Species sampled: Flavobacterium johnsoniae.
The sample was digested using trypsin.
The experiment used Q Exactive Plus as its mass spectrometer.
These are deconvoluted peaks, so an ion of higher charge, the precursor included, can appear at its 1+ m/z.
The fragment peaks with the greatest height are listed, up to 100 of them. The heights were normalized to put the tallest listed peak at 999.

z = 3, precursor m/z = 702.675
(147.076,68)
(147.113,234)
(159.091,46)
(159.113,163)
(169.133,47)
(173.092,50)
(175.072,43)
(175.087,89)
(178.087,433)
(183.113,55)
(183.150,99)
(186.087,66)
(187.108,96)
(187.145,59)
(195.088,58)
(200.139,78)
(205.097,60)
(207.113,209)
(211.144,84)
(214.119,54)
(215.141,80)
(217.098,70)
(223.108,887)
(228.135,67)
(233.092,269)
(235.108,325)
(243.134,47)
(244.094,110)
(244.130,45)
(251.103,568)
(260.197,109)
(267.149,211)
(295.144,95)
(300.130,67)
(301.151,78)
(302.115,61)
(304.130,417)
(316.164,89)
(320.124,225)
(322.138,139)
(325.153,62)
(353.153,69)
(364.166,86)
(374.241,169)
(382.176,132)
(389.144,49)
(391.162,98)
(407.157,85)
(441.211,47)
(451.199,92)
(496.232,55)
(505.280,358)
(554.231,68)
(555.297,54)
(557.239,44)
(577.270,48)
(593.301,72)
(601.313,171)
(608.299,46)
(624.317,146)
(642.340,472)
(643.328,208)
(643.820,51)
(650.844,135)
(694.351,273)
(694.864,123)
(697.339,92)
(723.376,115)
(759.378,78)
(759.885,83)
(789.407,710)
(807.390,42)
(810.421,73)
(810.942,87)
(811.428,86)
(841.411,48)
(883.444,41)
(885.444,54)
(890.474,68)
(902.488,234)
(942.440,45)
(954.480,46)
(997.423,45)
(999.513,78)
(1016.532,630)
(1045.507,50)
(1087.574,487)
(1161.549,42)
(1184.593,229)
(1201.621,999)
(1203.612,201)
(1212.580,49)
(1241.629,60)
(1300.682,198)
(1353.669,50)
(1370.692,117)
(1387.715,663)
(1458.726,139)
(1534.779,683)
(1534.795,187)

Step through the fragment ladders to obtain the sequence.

Precursor (3+) at m/z 702.675: neutral mass 2105.003 Da.

y-ion ladder, read starting at the C-terminus, from H2O plus a proton (19.018):
y1 147.113: +128.095 = K
y2 260.197: +113.084 = L/I
y3 374.241: +114.044 = N
y4 505.280: +131.039 = M
y5 642.340: +137.060 = H
y6 789.407: +147.067 = F
y7 902.488: +113.081 = L/I
y8 1016.532: +114.044 = N
y9 1087.574: +71.042 = A
y10 1201.621: +114.047 = N
y11 1300.682: +99.061 = V
y12 1387.715: +87.033 = S
y13 1534.779: +147.064 = F
Taking the last y ion from MH+ leaves 571.23 = a gap (residues unknown)

Putting the steps together: (571.23 Da)FSVNANLFHMNLK. This is not a full sequence. L = Leu or Ile.

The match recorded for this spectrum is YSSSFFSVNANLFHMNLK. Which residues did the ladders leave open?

571.23 Da is YSSSF, whose residues add up to 571.228.
Whole peptide: calculated 2105.004 Da, measured 2105.003.

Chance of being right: 0.99
Explained peaks: {"147.076": "int. SS-CO", "147.113": "y1", "159.113": "int. SV-CO", "175.072": "int. SS", "186.087": "int. NA", "187.108": "int. SV", "200.139": "int. NL-CO", "207.113": "int. SF-CO", "214.119": "int. VN", "217.098": "int. SF-H2O", "223.108": "a2", "228.135": "int. NL", "233.092": "b2-H2O", "235.108": "int. SF", "251.103": "b2", "260.197": "y2", "267.149": "int. FF-CO", "295.144": "int. FF", "300.130": "int. NAN", "301.151": "int. SVN", "304.130": "int. SSF-H2O", "320.124": "b3-H2O", "322.138": "int. SSF", "364.166": "int. SFF-H2O", "374.241": "y3", "382.176": "int. SFF", "407.157": "b4-H2O", "496.232": "int. HMNL", "505.280": "y4", "554.231": "b5-H2O", "601.313": "y10++", "642.340": "y5", "650.844": "y11++", "759.378": "y13-NH3++", "759.885": "y13-NH3++ isotope", "789.407": "y6", "902.488": "y7", "999.513": "y8-NH3", "1016.532": "y8", "1087.574": "y9", "1184.593": "y10-NH3", "1201.621": "y10", "1300.682": "y11", "1370.692": "y12-NH3", "1387.715": "y12", "1534.779": "y13"}